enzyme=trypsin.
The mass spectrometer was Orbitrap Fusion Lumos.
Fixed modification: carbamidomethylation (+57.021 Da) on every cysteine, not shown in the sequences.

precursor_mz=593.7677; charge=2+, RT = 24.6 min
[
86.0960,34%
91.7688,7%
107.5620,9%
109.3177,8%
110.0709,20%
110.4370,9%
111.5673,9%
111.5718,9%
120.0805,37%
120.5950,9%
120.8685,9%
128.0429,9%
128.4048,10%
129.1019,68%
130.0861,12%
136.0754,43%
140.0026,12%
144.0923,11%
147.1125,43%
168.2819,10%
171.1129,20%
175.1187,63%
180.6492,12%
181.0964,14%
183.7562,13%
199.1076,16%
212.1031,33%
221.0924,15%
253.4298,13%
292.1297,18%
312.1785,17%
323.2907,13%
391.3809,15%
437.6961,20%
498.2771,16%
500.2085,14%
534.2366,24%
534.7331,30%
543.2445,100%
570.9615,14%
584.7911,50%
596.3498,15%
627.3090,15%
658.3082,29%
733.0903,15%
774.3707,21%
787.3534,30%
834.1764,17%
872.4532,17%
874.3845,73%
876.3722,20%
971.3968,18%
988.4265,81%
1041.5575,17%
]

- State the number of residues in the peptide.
  It has 10 residues.

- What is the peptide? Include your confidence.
  TPNSECSVHR [99%]

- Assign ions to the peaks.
  - 110.0709: immonium H
- 171.1129: a2
- 175.1187: y1
- 181.0964: b2-H2O
- 199.1076: b2
- 212.1031: internal PN
- 312.1785: y2
- 437.6961: y7²⁺
- 498.2771: y4
- 534.2366: y9-H2O²⁺
- 534.7331: y9-NH3²⁺
- 543.2445: y9²⁺
- 658.3082: y5
- 787.3534: y6
- 874.3845: y7
- 971.3968: y8-NH3
- 988.4265: y8

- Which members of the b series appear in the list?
  b2.